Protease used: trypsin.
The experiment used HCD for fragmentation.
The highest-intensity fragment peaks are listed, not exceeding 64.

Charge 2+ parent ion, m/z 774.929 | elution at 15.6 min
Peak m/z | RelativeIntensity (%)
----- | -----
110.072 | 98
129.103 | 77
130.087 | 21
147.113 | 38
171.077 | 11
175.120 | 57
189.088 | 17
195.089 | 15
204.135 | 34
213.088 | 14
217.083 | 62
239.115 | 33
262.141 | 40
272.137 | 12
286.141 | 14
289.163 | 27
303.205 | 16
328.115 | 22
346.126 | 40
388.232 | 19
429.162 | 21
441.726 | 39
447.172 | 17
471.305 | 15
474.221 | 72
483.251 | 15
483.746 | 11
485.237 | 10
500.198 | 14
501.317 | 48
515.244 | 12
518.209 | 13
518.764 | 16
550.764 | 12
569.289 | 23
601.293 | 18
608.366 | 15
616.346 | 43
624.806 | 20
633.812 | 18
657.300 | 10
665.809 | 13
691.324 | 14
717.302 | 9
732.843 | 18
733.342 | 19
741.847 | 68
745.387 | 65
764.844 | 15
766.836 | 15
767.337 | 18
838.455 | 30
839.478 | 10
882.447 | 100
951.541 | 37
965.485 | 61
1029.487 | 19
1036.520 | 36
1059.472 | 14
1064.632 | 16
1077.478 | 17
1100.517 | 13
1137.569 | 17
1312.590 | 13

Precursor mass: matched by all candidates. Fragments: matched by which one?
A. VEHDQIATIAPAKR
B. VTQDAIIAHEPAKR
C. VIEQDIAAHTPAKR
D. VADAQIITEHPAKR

D
Ion matches (b and y): 2 for A, 3 for B, 2 for C and 8 for D.

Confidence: confident
Peak annotations:
110.072 imm(H)
175.120 y1
286.141 b3
471.305 y4
485.237 b5
608.366 y5
838.455 y7
951.541 y8
1064.632 y9
Probably co-isolated: TDETAM(+15.99)HEDLVNR, charge 2, m/z 773.84; its peaks: b2 217.083, y2 289.163, b3 346.126, y3 388.232, b4 447.172, y4 501.317, b5 518.209, y5 616.346, y6 745.387, y7 882.447, y8 1029.487, y9 1100.517